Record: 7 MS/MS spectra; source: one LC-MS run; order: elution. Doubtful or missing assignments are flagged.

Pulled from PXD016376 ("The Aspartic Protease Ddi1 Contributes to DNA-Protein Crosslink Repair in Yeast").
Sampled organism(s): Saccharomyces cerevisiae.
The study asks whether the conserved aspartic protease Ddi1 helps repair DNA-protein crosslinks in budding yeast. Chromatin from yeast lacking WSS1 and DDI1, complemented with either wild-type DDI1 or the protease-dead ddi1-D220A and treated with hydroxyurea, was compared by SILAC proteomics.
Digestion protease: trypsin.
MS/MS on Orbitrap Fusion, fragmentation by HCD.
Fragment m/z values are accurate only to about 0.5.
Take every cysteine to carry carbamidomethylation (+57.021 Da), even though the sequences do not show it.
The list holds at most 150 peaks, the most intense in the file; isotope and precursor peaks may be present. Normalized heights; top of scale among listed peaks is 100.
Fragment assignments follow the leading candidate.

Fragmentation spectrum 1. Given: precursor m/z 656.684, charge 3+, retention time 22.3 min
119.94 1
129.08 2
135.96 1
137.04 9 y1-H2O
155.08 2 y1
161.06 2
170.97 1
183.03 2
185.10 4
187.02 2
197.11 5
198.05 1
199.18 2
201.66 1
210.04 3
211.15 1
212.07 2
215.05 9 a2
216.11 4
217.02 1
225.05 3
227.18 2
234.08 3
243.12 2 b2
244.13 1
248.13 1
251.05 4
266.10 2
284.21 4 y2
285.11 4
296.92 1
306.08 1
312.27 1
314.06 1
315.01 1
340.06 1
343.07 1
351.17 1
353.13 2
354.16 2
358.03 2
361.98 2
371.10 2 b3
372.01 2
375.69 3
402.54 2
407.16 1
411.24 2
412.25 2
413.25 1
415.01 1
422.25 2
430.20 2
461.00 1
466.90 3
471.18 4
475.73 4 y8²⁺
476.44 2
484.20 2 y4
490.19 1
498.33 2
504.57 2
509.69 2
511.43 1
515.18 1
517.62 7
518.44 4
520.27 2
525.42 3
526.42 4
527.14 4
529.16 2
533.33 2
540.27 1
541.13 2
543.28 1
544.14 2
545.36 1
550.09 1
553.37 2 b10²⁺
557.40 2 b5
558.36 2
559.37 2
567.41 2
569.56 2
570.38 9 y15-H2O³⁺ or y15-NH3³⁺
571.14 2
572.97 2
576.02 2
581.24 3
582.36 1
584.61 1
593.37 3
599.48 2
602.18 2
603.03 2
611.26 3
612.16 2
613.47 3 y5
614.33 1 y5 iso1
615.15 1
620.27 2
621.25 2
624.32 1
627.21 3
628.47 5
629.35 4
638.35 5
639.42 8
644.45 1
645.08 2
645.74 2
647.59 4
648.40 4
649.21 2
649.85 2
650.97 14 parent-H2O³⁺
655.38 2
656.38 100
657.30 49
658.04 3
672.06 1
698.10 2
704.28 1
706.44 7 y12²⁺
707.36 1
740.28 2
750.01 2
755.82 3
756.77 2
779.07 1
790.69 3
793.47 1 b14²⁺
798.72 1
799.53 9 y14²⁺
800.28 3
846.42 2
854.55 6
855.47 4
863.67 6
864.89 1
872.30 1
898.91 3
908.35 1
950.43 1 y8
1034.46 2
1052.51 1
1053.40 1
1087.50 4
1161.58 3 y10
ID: EIQSVNK[Label:13C(6)15N(2)]PNSLHETVEK[Label:13C(6)15N(2)]
Conf.: confident
Other contenders: none
Theoretical neutral mass: 1967.0295 Da
Share of listed intensity explained: 17%
Bonds covered: 11 of 16
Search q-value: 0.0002
Organism: Saccharomyces cerevisiae

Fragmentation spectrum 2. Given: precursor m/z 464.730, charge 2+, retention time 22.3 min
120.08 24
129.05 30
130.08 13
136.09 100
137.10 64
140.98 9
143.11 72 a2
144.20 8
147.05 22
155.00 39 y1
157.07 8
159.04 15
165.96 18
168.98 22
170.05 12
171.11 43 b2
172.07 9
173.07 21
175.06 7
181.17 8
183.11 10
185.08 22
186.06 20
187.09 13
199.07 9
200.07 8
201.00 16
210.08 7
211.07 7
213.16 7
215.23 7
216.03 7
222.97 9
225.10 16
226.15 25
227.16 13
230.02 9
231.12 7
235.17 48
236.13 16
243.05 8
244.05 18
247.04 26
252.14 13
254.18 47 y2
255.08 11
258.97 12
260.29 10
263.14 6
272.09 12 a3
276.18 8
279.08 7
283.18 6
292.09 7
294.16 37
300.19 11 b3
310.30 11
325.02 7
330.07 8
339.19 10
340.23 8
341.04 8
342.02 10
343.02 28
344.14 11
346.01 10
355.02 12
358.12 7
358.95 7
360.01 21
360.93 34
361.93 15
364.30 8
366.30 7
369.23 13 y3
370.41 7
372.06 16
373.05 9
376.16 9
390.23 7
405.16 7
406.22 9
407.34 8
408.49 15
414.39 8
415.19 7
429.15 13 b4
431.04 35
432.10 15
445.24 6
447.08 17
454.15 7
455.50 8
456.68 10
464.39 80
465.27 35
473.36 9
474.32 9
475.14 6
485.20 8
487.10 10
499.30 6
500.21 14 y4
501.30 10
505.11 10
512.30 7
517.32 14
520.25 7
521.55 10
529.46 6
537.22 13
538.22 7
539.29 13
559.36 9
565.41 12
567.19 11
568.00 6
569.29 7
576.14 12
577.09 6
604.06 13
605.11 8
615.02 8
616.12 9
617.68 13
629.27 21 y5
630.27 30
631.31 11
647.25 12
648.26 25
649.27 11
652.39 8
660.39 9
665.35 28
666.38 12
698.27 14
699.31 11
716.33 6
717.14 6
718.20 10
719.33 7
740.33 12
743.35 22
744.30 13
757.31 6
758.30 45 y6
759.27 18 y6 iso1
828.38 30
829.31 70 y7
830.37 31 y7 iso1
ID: VAEEMDVK[Label:13C(6)15N(2)]
Conf.: confident
Other contenders: none
Theoretical neutral mass: 927.4463 Da
Share of listed intensity explained: 19%
Bonds covered: 7 of 7
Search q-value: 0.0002
Organism: Saccharomyces cerevisiae

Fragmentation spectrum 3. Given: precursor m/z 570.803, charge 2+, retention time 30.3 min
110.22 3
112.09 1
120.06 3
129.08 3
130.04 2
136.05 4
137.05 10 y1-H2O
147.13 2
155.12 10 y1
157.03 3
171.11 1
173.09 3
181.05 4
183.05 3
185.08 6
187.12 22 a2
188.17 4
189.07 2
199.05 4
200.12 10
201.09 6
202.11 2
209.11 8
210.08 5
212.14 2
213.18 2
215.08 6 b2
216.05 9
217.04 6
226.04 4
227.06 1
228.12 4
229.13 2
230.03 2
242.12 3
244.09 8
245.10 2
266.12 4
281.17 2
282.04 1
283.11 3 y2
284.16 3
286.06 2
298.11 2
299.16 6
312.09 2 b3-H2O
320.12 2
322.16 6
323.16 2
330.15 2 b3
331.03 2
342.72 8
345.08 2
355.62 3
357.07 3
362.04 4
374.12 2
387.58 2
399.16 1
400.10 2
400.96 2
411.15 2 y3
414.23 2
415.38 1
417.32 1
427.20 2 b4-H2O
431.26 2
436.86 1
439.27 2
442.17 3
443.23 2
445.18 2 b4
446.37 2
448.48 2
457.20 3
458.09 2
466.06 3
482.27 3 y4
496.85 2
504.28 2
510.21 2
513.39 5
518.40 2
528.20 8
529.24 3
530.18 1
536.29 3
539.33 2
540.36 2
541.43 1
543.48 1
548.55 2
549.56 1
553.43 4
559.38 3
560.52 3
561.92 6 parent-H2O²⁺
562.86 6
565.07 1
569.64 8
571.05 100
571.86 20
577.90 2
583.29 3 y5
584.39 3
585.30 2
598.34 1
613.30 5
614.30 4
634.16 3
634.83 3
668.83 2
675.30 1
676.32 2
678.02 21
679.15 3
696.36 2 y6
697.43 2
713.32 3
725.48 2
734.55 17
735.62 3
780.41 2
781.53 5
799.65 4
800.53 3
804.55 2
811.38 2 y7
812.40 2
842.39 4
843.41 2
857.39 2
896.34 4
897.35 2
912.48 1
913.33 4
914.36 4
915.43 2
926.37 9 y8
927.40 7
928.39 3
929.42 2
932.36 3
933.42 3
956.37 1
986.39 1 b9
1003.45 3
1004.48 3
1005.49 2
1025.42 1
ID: TLDDLTAQQK[Label:13C(6)15N(2)]
Conf.: confident
Other contenders: none
Theoretical neutral mass: 1139.5914 Da
Share of listed intensity explained: 14%
Bonds covered: 8 of 9
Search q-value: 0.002
Organism: Saccharomyces cerevisiae

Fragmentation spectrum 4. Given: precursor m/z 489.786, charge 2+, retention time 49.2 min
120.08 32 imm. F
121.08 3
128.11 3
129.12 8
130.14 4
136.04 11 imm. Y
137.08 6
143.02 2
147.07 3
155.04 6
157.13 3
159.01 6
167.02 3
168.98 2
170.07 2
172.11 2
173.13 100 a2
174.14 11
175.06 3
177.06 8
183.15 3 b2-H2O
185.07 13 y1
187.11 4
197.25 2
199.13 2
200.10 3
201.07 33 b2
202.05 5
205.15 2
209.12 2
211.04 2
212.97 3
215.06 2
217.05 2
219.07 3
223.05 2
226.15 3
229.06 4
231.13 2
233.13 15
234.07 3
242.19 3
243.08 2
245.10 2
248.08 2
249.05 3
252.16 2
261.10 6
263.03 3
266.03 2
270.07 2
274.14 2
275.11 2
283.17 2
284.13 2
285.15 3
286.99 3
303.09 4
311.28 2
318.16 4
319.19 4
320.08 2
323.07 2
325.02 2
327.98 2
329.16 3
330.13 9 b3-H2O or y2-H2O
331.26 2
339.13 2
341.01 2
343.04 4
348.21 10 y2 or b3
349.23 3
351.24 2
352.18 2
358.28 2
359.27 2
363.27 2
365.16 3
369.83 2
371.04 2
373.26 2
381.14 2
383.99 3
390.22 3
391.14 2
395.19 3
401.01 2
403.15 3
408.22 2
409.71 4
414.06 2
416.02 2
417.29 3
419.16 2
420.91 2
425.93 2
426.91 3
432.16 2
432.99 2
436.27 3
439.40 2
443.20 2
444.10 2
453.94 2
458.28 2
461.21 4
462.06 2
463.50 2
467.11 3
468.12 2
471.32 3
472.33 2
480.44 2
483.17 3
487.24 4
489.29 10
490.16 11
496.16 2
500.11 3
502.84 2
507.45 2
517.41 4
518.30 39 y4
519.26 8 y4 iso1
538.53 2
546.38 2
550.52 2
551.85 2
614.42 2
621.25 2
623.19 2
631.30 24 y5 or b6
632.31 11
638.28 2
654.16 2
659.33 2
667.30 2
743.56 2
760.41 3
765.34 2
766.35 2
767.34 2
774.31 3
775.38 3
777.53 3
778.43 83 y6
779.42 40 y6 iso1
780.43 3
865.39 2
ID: TVFLGIYR[Label:13C(6)15N(4)]
Conf.: confident
Other contenders: none
Theoretical neutral mass: 977.5574 Da
Share of listed intensity explained: 50%
Bonds covered: 3 of 7
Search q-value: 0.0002
Organism: Saccharomyces cerevisiae

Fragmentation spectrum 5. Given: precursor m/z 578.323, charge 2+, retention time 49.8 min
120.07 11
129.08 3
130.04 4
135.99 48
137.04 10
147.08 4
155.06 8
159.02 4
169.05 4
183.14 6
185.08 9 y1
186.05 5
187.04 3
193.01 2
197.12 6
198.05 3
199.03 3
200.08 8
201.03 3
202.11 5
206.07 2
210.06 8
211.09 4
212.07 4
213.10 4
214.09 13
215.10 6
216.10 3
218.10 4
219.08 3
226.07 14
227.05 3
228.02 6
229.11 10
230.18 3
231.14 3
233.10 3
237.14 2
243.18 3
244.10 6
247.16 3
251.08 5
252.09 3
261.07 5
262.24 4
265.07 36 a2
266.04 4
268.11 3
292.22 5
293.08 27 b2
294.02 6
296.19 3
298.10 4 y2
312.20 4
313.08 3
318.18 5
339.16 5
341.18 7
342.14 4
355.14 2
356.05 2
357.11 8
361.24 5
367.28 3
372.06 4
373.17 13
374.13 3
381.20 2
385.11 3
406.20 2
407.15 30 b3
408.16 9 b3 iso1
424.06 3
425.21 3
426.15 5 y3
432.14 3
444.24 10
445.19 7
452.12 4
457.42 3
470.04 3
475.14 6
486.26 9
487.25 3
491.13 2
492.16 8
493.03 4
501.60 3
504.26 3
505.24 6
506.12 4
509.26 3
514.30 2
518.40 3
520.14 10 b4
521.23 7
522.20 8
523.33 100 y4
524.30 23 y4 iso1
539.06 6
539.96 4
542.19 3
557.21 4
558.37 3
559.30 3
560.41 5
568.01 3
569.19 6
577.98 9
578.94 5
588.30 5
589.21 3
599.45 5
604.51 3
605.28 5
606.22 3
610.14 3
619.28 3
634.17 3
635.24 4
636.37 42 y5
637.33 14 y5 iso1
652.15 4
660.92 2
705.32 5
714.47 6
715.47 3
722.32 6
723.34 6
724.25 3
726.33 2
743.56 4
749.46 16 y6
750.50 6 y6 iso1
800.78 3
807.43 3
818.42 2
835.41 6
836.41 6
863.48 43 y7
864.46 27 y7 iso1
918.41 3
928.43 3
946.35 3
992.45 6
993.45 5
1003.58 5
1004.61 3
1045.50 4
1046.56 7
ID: YENLLPQLR[Label:13C(6)15N(4)]
Conf.: confident
Other contenders: none
Theoretical neutral mass: 1154.6323 Da
Share of listed intensity explained: 38%
Bonds covered: 7 of 8
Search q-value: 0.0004
Organism: Saccharomyces cerevisiae

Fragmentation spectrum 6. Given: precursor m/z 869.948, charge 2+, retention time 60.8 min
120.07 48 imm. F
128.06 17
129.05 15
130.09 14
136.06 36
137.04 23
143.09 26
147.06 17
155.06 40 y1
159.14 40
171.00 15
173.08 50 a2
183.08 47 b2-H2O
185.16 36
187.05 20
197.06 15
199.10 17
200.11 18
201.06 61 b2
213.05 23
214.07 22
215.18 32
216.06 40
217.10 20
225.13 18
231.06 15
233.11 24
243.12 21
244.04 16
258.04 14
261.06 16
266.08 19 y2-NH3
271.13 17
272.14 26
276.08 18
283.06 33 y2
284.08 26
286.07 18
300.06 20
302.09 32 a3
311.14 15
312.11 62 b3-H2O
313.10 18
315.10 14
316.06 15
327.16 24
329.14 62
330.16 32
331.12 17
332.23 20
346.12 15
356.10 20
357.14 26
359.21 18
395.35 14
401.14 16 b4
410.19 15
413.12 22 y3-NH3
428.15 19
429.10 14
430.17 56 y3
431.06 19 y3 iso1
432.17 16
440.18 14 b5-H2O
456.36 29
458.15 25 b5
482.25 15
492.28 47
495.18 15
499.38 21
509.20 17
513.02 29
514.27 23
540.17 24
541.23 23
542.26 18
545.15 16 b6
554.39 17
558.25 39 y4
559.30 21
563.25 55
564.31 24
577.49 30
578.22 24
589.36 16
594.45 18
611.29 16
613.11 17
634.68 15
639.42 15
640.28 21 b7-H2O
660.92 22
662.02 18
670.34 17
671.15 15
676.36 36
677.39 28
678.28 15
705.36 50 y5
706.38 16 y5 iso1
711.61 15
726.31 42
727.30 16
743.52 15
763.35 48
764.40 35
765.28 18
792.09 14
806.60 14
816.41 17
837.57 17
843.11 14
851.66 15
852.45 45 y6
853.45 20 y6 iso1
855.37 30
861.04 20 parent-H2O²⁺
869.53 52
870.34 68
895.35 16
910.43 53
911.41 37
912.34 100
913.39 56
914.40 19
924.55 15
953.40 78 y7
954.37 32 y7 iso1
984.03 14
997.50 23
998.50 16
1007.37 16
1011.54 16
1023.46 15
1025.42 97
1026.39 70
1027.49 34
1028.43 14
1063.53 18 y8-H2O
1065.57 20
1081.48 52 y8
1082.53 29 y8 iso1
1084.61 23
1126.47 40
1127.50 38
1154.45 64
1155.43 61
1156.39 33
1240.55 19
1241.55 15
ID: VTEAGSLQTFFQFQK[Label:13C(6)15N(2)]
Conf.: confident
Other contenders: none
Theoretical neutral mass: 1737.8817 Da
Share of listed intensity explained: 24%
Bonds covered: 12 of 14
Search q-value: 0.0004
Organism: Saccharomyces cerevisiae

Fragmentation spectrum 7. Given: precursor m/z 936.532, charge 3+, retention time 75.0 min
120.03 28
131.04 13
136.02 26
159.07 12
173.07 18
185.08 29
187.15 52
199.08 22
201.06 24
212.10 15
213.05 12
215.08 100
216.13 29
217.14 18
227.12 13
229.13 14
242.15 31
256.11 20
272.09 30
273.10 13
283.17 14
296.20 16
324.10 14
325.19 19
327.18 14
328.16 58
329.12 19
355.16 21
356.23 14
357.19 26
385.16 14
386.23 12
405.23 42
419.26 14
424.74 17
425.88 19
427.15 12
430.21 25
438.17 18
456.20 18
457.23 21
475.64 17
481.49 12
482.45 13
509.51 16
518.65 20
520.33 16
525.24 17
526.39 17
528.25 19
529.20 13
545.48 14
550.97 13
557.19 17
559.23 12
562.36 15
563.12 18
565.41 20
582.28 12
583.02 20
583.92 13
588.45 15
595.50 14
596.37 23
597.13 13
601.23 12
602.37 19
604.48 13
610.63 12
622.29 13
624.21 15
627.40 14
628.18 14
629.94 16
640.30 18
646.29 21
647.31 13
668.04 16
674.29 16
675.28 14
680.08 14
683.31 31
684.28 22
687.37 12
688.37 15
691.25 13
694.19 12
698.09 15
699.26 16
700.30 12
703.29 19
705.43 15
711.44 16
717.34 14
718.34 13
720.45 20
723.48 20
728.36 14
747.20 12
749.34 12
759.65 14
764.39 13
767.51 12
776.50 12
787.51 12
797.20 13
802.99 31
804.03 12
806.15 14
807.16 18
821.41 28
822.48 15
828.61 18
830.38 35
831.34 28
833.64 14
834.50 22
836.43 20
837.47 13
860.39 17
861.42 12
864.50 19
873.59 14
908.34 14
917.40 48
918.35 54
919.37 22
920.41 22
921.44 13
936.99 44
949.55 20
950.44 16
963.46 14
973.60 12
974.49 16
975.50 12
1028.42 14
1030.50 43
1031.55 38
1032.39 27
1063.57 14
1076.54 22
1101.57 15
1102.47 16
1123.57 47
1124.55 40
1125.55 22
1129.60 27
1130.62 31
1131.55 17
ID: unassigned